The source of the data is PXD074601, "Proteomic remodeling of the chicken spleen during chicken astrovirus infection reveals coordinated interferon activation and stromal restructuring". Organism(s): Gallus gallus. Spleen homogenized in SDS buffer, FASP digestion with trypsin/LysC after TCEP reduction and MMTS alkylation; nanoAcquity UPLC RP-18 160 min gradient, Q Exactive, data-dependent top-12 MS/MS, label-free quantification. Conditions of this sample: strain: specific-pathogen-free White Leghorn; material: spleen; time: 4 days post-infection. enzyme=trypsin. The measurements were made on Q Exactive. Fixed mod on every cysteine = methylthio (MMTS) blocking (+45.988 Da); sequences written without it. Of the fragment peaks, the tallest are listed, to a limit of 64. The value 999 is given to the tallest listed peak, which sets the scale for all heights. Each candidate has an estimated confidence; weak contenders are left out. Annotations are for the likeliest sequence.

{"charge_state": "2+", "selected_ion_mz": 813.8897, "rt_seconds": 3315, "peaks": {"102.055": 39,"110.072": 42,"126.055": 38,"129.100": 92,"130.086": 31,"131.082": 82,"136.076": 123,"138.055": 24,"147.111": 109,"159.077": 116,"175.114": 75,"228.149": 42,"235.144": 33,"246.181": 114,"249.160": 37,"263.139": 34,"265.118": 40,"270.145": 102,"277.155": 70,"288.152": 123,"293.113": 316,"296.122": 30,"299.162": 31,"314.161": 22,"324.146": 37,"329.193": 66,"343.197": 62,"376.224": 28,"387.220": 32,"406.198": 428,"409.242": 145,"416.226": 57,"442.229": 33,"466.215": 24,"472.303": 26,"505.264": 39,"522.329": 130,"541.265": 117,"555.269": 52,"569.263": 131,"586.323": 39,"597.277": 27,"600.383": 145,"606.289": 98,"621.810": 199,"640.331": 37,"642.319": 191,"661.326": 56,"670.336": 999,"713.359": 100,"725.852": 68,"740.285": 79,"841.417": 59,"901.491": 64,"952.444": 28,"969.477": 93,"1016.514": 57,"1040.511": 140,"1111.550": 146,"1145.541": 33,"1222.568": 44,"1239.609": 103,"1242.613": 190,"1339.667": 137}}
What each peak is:
102.055,E immonium
130.086,y1-NH3
131.082,a2
147.111,y1
159.077,b2
246.181,y2
600.383,y5
621.810,y10++
661.326,y11-H2O++
670.336,y11++
725.852,y12-H2O++
740.285,internal PPEDWD
901.491,y7
1016.514,y8
1242.613,y10
1339.667,y11
Rank 1: SAEPPEDWDTRPVK
Reliability: 0.99
Explained intensity: 39% | Bonds covered: 8 of 13 | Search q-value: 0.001 | Protein: protein disulfide-isomerase (PDIA2, A0A1D5PKM6) | Residues: 390-403 | Protein's organism: Gallus gallus | Neutral mass: 1625.765 Da | Order not fixed by the main ion series: S1-A2, P5-E6, W8-D9, T10-P12